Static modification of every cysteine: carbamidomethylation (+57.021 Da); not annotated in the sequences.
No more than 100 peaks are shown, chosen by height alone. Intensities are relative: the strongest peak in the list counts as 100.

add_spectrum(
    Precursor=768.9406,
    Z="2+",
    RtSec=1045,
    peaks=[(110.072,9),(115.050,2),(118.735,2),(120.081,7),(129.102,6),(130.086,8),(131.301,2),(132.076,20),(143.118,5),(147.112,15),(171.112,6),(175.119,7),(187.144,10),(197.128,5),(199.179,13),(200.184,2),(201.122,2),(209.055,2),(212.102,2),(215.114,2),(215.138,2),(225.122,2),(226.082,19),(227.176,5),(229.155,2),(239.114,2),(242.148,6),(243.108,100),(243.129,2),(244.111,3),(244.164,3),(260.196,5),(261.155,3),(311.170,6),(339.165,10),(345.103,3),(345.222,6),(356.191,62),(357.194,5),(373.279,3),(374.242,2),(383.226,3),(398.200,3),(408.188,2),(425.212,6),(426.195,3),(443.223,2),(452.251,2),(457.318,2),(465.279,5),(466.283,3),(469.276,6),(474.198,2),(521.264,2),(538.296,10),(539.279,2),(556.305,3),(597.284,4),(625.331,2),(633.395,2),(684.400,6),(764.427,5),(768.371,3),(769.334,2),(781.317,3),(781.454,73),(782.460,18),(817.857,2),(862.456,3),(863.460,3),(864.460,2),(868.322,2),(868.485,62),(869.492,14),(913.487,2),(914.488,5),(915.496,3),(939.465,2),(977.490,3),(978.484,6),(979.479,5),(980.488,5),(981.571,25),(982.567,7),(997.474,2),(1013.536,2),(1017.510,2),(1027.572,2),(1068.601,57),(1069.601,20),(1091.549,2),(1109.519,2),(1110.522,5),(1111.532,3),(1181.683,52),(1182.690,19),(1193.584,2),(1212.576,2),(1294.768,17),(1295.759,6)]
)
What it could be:
  NQILSLSPPLEVAR (0.99)
Molecular formula: C68H117N19O21 | Backbone bonds with an ion: 9 of 13 | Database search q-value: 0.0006 | Protein match: Dynein heavy chain, cytoplasmic (dhcA, P34036) | Taxon: Dictyostelium discoideum | Order not shown by the fragments: N1-Q2, P9-E11, V12-A13
Fragment assignments: 175.119 [y1] | 345.222 [y3] | 684.400 [y6] | 781.454 [y7] | 868.485 [y8] | 981.571 [y9] | 1068.601 [y10] | 1181.683 [y11] | 1294.768 [y12] | 243.108 [b2] | 356.191 [b3] | 469.276 [b4] | 556.305 [b5] | 764.427 [y7-NH3] | 226.082 [b2-NH3] | 339.165 [b3-NH3] | 452.251 [b4-NH3] | 538.296 [b5-H2O] | 539.279 [b5-NH3] | 215.114 [a2] | 143.118 [int(VA-CO)] | 171.112 [int(VA)] | 199.179 [int(IL-CO)] | 201.122 [int(LS)] | 227.176 [int(IL)] | 242.148 [int(QI)] | 200.184 [int(IL-CO) M+1] | 244.111 [b2 M+1] | 357.194 [b3 M+1] | 782.460 [y7 M+1] | 869.492 [y8 M+1] | 982.567 [y9 M+1] | 1069.601 [y10 M+1] | 1182.690 [y11 M+1]

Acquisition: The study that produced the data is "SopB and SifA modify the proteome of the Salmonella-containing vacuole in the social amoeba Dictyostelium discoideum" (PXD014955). Organisms in this study: Dictyostelium discoideum and Salmonella enterica subsp. enterica serovar Typhimurium str. 14028S. Conditions of this sample: fraction: gel slice 1. The protein sample was treated with trypsin for digestion. Instrument: Q Exactive; fragmentation: HCD.